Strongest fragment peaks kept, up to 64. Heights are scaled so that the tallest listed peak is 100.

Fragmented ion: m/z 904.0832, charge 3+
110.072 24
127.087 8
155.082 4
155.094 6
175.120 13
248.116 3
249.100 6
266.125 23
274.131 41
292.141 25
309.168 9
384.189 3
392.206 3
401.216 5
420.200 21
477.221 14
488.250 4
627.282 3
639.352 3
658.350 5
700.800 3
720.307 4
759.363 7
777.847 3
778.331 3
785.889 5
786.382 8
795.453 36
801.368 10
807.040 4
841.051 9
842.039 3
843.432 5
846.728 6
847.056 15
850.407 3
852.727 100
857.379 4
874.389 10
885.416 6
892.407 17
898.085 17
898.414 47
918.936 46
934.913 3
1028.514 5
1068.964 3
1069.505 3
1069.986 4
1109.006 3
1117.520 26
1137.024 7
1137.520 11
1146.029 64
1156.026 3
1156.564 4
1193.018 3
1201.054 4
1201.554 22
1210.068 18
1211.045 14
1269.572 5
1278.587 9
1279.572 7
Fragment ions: 110.072 [H immonium], 127.087 [a2], 155.082 [b2], 175.120 [y1], 266.125 [internal-HQ], 274.131 [b3-H2O], 292.141 [b3], 384.189 [y3-NH3], 392.206 [a4], 401.216 [y3], 420.200 [b4], 477.221 [b5], 488.250 [y4], 658.350 [y6], 759.363 [b8], 777.847 [b14++], 785.889 [y14++], 807.040 [y22+++], 843.432 [y8], 850.407 [y15++], 852.727 [y23+++], 874.389 [b9], 898.085 [prec-H2O+++], 898.414 [prec-NH3+++], 918.936 [y16++], 1028.514 [y10], 1109.006 [y20-NH3++], 1117.520 [y20++], 1137.024 [y21-H2O++], 1137.520 [y21-NH3++], 1146.029 [y21++], 1156.564 [y11], 1201.054 [y22-H2O++], 1201.554 [y22-NH3++], 1210.068 [y22++], 1269.572 [y23-H2O++], 1278.587 [y23++], 1279.572 [b12-NH3]
Top hit: GPHQGPGQDHEREEQGQGQGLSPER
Posterior probability: 0.99
Monoisotopic mass: 2709.2240 Da
Bond coverage: 15 of 24
Cleavage: one end was not made by the enzyme
Order not shown by the fragments: G1-P2, P6-Q8, R12-E14, G16-Q17, G18-Q19, G20-L21, P23-E24

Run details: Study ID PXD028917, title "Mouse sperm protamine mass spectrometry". Sample species: Mus musculus. Conditions of this sample: material: sperm; extract: acid-extracted protein, gel band of protamine 1 and 2. The digesting enzyme was trypsin. The data come from Q Exactive.